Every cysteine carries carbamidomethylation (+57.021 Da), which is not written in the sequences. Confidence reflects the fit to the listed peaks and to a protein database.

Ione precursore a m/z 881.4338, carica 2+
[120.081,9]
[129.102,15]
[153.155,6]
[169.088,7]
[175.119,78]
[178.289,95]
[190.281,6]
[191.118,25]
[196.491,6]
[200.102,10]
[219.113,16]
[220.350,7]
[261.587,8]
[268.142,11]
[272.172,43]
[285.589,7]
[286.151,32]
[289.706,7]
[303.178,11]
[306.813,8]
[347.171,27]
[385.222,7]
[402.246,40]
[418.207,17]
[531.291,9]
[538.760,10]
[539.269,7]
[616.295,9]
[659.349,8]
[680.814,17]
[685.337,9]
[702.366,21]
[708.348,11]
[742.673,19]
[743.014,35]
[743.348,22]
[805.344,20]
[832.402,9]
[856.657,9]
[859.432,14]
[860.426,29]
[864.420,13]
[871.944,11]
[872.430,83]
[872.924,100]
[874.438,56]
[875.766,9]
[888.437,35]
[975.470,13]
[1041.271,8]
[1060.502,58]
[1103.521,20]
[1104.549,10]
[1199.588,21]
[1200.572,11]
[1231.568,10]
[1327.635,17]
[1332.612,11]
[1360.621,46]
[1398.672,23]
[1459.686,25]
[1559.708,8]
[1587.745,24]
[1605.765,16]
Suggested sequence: AFQAQRGESQQEVQR (prob. 99%)
Modified residues: none
Chemical formula: C72H116N26O26
Matched intensity: 64%
Backbone bonds with an ion: 11 of 14
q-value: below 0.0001
Protein: Nuclear mitotic apparatus protein 1 (Numa1, E9Q7G0)
Species: Mus musculus
Observed mass: 1760.853 Da
Residues whose order the peaks leave open: A1-F2, Q5-R6, G7-E8
Ion assignments: 175.119 -> y1, 303.178 -> y2, 402.246 -> y3, 531.291 -> y4, 659.349 -> y5, 874.438 -> y7, 1060.502 -> y9, 708.348 -> y12++, 219.113 -> b2, 347.171 -> b3, 418.207 -> b4, 702.366 -> b6, 888.437 -> b8, 975.470 -> b9, 1103.521 -> b10, 1231.568 -> b11, 616.295 -> b11++, 1360.621 -> b12, 680.814 -> b12++, 1459.686 -> b13, 1587.745 -> b14, 286.151 -> y2-NH3, 385.222 -> y3-NH3, 1199.588 -> y10-NH3, 1327.635 -> y11-NH3, 1398.672 -> y12-NH3, 685.337 -> b6-NH3, 191.118 -> a2, 872.430 -> parent-H2O++, 872.924 -> parent-NH3++, 200.102 -> QA internal, 120.081 -> F immonium

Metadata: Species: Mus musculus. Conditions of this sample: material: chromatoid body from testis; genotype: control (Smg6 floxed, Ngn3-Cre negative); extract: DDX4 immunoprecipitation (chromatoid body isolation). Enzyme: trypsin. Data were collected with HCD fragmentation on LTQ Orbitrap Elite.